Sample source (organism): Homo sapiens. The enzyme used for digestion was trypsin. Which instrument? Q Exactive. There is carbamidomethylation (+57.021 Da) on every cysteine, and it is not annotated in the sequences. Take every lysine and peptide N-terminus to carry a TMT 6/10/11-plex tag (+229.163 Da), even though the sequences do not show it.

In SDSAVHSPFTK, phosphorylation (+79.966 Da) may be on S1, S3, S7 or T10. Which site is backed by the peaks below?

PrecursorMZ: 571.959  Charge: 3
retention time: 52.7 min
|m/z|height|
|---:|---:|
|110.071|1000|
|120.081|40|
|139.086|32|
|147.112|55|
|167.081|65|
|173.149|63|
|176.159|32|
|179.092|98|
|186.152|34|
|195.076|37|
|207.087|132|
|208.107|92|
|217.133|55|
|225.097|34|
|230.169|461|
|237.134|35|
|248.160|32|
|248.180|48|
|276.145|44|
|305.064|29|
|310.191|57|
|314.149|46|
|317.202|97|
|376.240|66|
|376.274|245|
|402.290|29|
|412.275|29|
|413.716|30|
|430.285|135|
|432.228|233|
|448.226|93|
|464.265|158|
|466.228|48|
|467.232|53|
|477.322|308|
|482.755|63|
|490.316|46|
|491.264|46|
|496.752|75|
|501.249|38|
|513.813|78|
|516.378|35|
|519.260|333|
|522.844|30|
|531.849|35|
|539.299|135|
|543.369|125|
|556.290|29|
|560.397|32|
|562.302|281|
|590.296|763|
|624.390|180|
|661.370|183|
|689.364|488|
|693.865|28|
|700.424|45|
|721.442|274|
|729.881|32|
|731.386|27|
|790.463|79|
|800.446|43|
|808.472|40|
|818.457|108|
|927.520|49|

The peptide is SDSAVHS(+79.97)PFTK; the site is S7. The observation of y2+ at 477.322, y3+ at 624.390 and y4+ at 721.442 is consistent with S7 and inconsistent with T10. Judged by b3+ at 519.260, b4+ at 590.296 and b5+ at 689.364, the fit is to S7 and not to S3. The site that agrees with b3+ at 519.260, b4+ at 590.296 and b5+ at 689.364 is S7 and not S1.

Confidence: firm
Peak labels: 110.071 -> imm. H, 120.081 -> imm. F, 230.169 -> intact tag, 237.134 -> int. VH, 305.064 -> int. HS(+79.97), 317.202 -> b1+, 376.274 -> y1+, 413.716 -> b6++, 432.228 -> b2+, 448.226 -> b7-H3PO4++, 464.265 -> y6-H3PO4++, 477.322 -> y2+, 491.264 -> a3+, 496.752 -> b8-H3PO4++, 501.249 -> b3-H2O+, 519.260 -> b3+, 539.299 -> parent-H3PO4+++, 562.302 -> a4+, 590.296 -> b4+, 624.390 -> y3+, 661.370 -> a5+, 689.364 -> b5+, 721.442 -> y4+, 790.463 -> y5-H3PO4+, 927.520 -> y6-H3PO4+